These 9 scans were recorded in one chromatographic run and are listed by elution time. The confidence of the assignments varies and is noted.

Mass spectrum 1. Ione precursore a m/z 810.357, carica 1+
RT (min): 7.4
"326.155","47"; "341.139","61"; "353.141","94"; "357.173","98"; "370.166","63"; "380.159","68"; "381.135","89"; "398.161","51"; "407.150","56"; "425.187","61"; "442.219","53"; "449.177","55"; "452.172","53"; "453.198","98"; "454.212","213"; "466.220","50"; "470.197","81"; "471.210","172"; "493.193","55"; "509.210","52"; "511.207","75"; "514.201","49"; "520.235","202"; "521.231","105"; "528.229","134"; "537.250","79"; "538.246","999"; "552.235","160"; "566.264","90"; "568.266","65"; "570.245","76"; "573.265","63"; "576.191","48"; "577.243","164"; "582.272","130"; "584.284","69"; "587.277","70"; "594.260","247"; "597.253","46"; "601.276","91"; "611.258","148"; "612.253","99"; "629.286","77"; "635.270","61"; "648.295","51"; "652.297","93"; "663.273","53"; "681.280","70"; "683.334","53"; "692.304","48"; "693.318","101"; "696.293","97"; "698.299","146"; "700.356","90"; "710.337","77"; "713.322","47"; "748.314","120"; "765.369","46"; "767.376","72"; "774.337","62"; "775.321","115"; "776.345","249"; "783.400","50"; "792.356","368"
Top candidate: TGNPTGTY
Assignment confidence: 95%
PTMs: none
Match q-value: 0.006
Protein match: Probable ATP-dependent RNA helicase DDX5 (DDX5, P17844)
Identified fragments:
353.14  b4-NH3
357.17  PTGT internal
370.17  b4
453.20  b5-H2O
471.21  b5
511.21  b6-NH3
520.24  y5-H2O
521.23  y5-H2O isotope
528.23  b6
538.25  y5
611.26  b7-H2O
612.25  b7-NH3
629.29  b7
635.27  y6-NH3
652.30  y6
692.30  y7-NH3
792.36  precursor-H2O

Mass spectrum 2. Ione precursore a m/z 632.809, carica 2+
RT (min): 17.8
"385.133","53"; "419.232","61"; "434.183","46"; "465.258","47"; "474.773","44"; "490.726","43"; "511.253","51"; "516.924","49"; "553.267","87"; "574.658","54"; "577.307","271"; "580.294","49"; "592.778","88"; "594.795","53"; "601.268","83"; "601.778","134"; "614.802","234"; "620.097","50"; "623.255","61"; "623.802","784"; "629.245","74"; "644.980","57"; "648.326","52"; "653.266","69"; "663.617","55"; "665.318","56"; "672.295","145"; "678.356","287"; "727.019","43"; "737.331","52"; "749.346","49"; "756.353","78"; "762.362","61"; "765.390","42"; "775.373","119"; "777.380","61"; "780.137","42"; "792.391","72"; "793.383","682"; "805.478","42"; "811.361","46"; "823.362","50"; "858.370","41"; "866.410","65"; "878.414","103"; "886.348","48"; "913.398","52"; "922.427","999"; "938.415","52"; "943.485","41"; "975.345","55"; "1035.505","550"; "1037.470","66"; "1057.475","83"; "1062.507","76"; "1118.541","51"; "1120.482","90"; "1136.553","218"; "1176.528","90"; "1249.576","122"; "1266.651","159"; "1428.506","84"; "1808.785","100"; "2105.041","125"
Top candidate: no peptide assigned

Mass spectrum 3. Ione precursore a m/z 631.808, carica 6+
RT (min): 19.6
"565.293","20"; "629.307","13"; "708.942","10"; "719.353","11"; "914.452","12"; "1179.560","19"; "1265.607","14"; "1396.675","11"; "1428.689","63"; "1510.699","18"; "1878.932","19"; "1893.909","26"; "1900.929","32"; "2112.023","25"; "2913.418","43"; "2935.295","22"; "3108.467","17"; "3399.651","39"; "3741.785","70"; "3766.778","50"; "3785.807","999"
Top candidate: no peptide assigned

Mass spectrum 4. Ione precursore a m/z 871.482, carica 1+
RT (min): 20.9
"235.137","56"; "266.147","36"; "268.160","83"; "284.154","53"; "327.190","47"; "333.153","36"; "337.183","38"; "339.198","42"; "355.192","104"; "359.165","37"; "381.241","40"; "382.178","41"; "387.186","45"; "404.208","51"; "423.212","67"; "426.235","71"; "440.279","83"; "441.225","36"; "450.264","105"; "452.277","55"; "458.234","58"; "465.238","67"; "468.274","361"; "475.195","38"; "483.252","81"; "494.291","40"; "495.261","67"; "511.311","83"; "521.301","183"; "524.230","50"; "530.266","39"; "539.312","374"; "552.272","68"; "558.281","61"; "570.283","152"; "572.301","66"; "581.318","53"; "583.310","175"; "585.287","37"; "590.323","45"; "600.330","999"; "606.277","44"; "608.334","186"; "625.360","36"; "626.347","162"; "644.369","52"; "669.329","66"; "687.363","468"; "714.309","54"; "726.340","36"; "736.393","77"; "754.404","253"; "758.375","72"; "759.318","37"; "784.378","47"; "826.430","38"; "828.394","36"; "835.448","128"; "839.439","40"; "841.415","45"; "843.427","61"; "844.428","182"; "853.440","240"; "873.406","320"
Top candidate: LASPVASQV
Assignment confidence: 98%
PTMs: none
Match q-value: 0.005
Protein match: 1-phosphatidylinositol 4,5-bisphosphate phosphodiesterase beta-2 (PLCB2, Q00722)
Identified fragments:
266.15  SPV-H2O internal
268.16  PVA internal
284.15  SPV internal
355.19  ASPV internal
387.19  y4-NH3
404.21  y4
440.28  a5
450.26  b5-H2O
468.27  b5
483.25  PVASQ internal
511.31  a6
521.30  b6-H2O
539.31  b6
583.31  y6-NH3
600.33  y6
608.33  b7-H2O
626.35  b7
687.36  y7
736.39  b8-H2O
754.40  b8

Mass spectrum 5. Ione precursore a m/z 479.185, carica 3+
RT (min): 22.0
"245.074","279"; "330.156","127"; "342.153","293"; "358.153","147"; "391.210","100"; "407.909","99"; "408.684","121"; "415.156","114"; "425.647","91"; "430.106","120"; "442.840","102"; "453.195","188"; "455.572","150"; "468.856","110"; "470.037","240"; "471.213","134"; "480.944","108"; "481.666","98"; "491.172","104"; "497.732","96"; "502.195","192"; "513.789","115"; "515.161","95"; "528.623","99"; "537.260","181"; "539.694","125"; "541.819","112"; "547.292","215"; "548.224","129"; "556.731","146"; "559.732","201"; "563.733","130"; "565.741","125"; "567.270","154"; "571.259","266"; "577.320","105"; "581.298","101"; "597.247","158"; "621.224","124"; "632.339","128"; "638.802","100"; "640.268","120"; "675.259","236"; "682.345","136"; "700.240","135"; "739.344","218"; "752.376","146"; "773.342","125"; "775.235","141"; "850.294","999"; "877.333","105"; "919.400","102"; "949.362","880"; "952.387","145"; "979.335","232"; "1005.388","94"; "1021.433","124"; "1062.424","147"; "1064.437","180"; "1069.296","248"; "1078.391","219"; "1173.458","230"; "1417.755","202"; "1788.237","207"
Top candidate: unidentified

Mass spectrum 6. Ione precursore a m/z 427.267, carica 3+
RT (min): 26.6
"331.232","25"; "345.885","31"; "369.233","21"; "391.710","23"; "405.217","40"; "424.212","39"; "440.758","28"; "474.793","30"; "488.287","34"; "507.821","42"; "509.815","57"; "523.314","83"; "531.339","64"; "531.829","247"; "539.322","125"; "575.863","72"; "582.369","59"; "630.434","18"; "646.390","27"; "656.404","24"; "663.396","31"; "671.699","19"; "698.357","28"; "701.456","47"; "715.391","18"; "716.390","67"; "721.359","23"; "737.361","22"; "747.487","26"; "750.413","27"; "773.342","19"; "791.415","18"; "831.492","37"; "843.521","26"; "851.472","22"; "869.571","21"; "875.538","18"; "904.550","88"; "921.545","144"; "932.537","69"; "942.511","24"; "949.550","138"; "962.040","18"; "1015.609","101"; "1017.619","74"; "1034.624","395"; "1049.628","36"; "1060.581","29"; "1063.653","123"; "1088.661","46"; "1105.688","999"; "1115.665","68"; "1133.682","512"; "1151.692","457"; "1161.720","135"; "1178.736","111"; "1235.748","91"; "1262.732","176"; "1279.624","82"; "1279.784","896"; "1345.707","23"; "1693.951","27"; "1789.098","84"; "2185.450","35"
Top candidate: TFRIKRFLAK
Assignment confidence: 80%
Identified fragments:
331.23  y3
405.22  b3
488.29  RFLA internal
507.82  y8-NH3^2+
523.31  b8-NH3^2+
531.83  b8^2+
646.39  b5
875.54  y7
932.54  b7-NH3
949.55  b7
1105.69  a9
1115.67  b9-H2O
1133.68  b9
1161.72  y9-NH3
1178.74  y9
1279.78  precursor

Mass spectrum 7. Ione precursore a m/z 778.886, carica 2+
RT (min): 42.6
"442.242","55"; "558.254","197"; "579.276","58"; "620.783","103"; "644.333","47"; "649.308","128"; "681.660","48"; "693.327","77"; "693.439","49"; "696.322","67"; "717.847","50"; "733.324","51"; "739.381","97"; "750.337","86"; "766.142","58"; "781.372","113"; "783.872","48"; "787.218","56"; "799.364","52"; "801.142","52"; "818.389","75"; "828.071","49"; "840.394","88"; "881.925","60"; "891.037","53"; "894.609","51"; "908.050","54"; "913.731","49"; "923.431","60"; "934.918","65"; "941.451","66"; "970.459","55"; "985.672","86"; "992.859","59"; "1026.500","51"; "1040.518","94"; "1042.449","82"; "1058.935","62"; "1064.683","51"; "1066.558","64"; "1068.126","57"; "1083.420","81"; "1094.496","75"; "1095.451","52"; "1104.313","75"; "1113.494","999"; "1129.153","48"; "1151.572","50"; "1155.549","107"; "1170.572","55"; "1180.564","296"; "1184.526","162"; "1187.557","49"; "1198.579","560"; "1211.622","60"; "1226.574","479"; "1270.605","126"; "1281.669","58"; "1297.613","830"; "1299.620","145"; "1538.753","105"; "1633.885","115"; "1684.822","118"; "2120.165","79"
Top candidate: AADLAHNFTDGLAIGA
Assignment confidence: 98%
PTMs: none
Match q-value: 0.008
Protein match: Zinc transporter SLC39A7 (SLC39A7, Q92504)
Identified fragments:
579.28  b6
649.31  b13^2+
693.33  b7
840.39  b8
923.43  b9-H2O
941.45  b9
1113.49  b11
1198.58  a12
1226.57  b12
1281.67  y13-H2O
1297.61  b13

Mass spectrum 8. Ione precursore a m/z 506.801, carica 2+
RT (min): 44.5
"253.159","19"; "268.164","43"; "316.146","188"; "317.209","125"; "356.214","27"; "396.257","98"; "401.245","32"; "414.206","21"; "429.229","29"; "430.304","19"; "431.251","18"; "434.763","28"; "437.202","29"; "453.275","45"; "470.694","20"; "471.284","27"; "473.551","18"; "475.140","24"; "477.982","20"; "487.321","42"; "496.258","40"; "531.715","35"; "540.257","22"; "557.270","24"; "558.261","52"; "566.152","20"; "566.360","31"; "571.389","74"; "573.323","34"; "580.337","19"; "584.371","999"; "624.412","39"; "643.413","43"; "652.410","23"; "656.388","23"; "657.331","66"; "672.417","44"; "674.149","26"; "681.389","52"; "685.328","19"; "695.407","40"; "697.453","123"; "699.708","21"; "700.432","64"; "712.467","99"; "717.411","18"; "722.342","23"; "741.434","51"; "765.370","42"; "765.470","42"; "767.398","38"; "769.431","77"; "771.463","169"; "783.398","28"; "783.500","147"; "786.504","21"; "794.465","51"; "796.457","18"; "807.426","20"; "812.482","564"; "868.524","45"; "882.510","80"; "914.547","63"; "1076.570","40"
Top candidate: SIDLPGIKGL
Assignment confidence: 98%
PTMs: none
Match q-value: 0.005
Protein match: DNA damage-binding protein 1 (DDB1, Q16531)
Identified fragments:
268.16  LPG internal
316.15  b3
317.21  y3
396.26  PGIK internal
429.23  b4
430.30  y4
453.28  PGIKG internal
487.32  y5
584.37  y6
697.45  y7
794.47  y8-H2O
812.48  y8

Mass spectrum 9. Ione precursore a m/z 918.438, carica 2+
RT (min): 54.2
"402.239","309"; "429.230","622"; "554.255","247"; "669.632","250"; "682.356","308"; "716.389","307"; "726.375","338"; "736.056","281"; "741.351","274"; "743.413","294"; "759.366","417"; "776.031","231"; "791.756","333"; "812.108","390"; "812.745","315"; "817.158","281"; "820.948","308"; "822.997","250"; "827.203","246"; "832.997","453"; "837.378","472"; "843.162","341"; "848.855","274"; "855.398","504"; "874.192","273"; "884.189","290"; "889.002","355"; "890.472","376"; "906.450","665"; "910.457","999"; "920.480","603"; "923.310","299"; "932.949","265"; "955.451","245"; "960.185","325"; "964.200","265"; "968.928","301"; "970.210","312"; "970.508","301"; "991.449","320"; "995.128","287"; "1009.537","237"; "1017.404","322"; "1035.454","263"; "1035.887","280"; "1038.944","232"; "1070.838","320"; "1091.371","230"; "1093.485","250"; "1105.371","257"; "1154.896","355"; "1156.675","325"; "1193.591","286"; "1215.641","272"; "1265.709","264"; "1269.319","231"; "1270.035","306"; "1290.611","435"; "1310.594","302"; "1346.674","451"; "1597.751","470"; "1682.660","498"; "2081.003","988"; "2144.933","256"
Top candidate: VESLVSQYFQTVTDYG
Assignment confidence: 75%
Identified fragments:
429.23  b4
554.26  y5
726.38  b7-NH3
743.41  b7
906.45  b8
1093.49  y9
1290.61  y11-H2O
1597.75  b14

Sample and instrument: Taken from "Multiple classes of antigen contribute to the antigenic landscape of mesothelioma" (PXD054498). Sampled organism(s): Homo sapiens. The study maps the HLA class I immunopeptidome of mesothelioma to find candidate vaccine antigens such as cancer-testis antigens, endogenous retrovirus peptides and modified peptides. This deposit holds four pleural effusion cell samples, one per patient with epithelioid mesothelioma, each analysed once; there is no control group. Experimental condition: material: pleural effusion cells; clinical group: epithelioid malignant pleural mesothelioma; extract: HLA class I peptides (W6/32 immunoprecipitation). Proteolytic digestion was not part of the sample preparation. Instrument: Bruker Daltonics timsTOF series.